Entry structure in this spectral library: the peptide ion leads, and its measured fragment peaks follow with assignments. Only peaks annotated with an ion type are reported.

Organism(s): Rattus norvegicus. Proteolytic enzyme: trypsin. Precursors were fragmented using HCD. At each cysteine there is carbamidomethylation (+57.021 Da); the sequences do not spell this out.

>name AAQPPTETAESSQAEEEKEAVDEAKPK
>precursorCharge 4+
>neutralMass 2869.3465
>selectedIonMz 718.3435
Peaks
101.07 (283) <imm. Q>,
102.06 (28) <imm. E>,
115.09 (73) <a2>,
129.10 (76) <y1-H2O>,
143.08 (151) <b2>,
173.09 (21) <internal TA>,
200.10 (43) <internal AQ>,
201.09 (27) <internal AE>,
243.14 (35) <a3>,
244.17 (72) <y2>,
271.14 (162) <b3>,
425.20 (21) <internal PPTE>,
443.30 (21) <y4>,
572.34 (29) <y5>,
650.81 (78) <y24++++>,
686.85 (34) <y12++>,
687.36 (53) <y6>,
751.37 (60) <y13++>,
786.89 (95) <y14++>,
835.06 (83) <y23+++>,
842.41 (22) <y15-NH3++>,
850.92 (38) <y15++>,
857.47 (22) <y8>,
867.41 (999) <b9>,
894.44 (43) <y16++>,
937.95 (89) <y17++>,
1002.47 (52) <y18++>,
1038.00 (30) <y19++>,
1088.51 (21) <y20++>
Conf.: 0.99